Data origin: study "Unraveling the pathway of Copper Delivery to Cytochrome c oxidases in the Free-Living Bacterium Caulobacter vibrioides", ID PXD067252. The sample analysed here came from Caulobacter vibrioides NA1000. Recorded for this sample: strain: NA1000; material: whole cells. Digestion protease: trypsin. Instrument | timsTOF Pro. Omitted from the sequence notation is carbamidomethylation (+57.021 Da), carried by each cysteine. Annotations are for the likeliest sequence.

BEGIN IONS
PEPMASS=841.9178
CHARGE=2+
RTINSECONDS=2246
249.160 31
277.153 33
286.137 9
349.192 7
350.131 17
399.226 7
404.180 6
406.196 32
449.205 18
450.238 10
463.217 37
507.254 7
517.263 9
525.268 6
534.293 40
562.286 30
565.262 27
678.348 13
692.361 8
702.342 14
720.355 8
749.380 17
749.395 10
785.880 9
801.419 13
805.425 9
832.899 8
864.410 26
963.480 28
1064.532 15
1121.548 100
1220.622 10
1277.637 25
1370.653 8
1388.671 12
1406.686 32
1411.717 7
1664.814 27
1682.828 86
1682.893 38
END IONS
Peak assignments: a(2) at 249.160, b(2) at 277.153, internal-EGV at 286.137, y(3) at 349.192, internal-YEG at 350.131, internal-VDAI at 399.226, b(3) at 406.196, internal-YEGV at 449.205, y(4) at 450.238, b(4) at 463.217, a(5) at 534.293, b(5) at 562.286, y(5) at 565.262, y(6) at 678.348, a(7) at 692.361, b(7)-18 at 702.342, b(7) at 720.355, y(7) at 749.380, b(8)-18 at 801.419, y(8) at 864.410, y(9) at 963.480, y(10) at 1064.532, y(11) at 1121.548, y(12) at 1220.622, y(13) at 1277.637, y(14)-18 at 1388.671, y(14) at 1406.686, precursor at 1682.828
Matches:
#1 LYEGVGTVDAIDTAMK (99%)
Modified residues: none | Calculated mass: 1681.8233 Da | Matched intensity: 83% | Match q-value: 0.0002 | Termini: one end was not made by the enzyme | Residues whose order the peaks leave open: L1-Y2, A14-K16